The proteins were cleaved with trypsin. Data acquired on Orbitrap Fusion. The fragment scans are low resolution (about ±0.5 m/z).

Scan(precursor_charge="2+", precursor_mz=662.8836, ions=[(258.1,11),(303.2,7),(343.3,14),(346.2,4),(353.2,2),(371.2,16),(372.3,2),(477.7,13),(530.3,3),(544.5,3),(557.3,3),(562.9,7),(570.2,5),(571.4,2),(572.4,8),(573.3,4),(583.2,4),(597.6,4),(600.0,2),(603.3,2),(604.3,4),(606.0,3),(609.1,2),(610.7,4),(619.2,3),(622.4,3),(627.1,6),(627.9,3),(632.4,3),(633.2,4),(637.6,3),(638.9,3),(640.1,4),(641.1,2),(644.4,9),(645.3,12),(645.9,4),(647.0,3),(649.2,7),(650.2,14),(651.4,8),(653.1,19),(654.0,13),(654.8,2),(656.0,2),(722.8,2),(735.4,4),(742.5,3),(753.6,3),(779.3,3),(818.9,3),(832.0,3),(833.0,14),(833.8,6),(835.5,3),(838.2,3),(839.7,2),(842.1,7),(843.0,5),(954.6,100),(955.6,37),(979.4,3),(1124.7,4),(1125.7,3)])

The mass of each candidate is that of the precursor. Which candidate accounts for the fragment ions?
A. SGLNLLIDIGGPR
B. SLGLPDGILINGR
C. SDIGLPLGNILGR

Answer: B

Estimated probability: 99%
Peaks accounted for:
m/z 346.2: y3
m/z 572.4: y5
m/z 742.5: y7
m/z 954.6: y9
m/z 477.7: y9++
m/z 1124.7: y11
m/z 258.1: b3
m/z 371.2: b4
m/z 583.2: b6
m/z 353.2: b4-H2O
m/z 622.4: b7-H2O
m/z 735.4: b8-H2O
m/z 343.3: y6++ or a4
m/z 372.3: b4 13C
m/z 573.3: y5 13C
m/z 955.6: y9 13C
m/z 1125.7: y11 13C